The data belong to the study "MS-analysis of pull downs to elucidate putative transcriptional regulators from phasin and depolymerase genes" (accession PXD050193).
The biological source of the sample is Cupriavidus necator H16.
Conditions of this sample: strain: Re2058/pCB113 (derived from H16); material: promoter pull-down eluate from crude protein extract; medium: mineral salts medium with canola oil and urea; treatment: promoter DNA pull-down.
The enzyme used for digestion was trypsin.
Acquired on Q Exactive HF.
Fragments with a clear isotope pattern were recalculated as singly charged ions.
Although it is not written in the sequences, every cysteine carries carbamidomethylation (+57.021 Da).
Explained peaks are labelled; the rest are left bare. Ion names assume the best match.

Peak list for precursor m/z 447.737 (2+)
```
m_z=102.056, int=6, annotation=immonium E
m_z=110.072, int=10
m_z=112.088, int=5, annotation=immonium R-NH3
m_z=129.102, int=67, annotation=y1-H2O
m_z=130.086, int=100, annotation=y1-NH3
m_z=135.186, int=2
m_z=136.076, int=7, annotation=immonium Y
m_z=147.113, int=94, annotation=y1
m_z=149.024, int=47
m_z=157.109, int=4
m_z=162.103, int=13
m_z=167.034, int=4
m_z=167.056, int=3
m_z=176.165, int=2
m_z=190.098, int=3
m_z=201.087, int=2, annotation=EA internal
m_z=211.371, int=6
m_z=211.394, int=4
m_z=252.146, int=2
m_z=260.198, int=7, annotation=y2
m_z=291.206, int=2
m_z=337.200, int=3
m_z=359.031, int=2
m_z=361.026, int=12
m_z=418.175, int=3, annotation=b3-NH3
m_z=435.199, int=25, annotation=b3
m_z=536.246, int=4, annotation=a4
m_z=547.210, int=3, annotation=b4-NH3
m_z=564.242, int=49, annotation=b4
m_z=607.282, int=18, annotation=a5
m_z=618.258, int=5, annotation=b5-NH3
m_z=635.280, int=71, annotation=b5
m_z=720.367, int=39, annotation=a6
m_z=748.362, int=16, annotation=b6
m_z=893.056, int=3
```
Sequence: RYDEAIK - 99%
Modifications: none; Molecular formula: C39H63N11O13; Calculated mass: 893.4607 Da; Share of listed intensity explained: 81%; Bond coverage: 4 of 6; Protein: TPR repeat (H16_A1220, Q0KCB0); Neutral mass: 893.459 Da